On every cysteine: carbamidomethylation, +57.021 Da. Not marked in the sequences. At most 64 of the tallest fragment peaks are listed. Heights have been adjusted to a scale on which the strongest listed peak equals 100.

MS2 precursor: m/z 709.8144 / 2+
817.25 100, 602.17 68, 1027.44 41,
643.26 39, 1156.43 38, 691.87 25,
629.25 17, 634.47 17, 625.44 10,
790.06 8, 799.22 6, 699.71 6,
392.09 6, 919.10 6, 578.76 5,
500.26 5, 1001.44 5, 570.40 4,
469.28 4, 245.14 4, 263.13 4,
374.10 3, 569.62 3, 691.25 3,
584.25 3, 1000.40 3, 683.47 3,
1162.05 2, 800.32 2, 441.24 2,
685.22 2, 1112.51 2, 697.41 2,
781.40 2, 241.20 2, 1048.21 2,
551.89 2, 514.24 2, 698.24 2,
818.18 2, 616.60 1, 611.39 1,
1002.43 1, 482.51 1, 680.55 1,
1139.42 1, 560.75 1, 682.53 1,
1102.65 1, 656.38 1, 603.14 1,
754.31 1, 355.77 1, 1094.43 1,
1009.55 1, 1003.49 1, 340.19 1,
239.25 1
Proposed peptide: KQNEESTPIEED 99%
Mods: none; Molecular formula: C57H91N15O27; Monoisotopic mass: 1417.6209 Da; Precursor error: -4.7 ppm; Matched intensity: 75%; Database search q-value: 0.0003; Stretches of unproven order: K1-E4, S6-T7, P8-I9
Fragment assignments:
y2-H2O: 245.14
y2: 263.13
y3-H2O: 374.10
y3: 392.09
b4: 500.26
b10^2: 578.76
y5-H2O: 584.25
y5: 602.17
y5 M+1: 603.14
b5: 629.25
b11-H2O^2: 634.47
b11^2: 643.26
y6-H2O: 685.22
b7-H2O: 799.22
b7: 817.25
b7 M+1: 818.18
b9: 1027.44
b10: 1156.43

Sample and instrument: Origin (species): Oryza sativa. Shotgun proteogenomics of undifferentiated cultured rice cells to build a proteome database that maps peptides to the rice genome and finds novel gene features. Tryptic digests were analysed unfractionated or after strong cation exchange or isoelectric focusing fractionation. Tryptic digests of cultured rice cell proteins, optionally fractionated by SCX or IEF; nanoLC-MS/MS on an LTQ Orbitrap hybrid ion trap-orbitrap. Conditions of this sample: material: undifferentiated cultured cells; extract: tryptic digest; fraction: IEF fraction 1. Digestion was done with trypsin. Mass spectrometer used: LTQ Orbitrap. Fragment m/z values are accurate only to about 0.5.